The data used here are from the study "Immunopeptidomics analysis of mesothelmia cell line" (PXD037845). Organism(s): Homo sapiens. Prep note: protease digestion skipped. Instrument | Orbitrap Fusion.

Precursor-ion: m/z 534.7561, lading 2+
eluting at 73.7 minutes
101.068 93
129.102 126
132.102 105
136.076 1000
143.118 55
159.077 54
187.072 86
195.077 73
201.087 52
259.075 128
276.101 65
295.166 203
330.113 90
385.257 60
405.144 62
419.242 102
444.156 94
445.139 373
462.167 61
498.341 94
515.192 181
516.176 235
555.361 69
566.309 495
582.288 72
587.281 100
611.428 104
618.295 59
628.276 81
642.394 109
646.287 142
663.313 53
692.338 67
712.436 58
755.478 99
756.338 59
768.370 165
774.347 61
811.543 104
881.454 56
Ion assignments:
m/z 132.102: y1
m/z 136.076: immonium Y
m/z 159.077: AD-CO internal
m/z 187.072: AD internal
m/z 259.075: b2-NH3
m/z 276.101: b2
m/z 295.166: y2
m/z 330.113: b3-NH3
m/z 405.144: M[Oxidation]ADA internal
m/z 444.156: b4-H2O
m/z 445.139: b4-NH3
m/z 462.167: b4
m/z 515.192: b5-H2O
m/z 516.176: b5-NH3
m/z 582.288: b6-CH4SO
m/z 618.295: a6
m/z 628.276: b6-H2O
m/z 646.287: b6
m/z 756.338: b7-H2O
m/z 774.347: b7
Peptide: QM[Oxidation]ADALQYL (prob. 99%)
Mods: oxidation on M2; Molecular formula: C46H73N11O16S; Calculated mass: 1067.4957 Da; Intensity explained: 60%; Bond coverage: 5 of 8; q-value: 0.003; Neutral mass: 1067.498 Da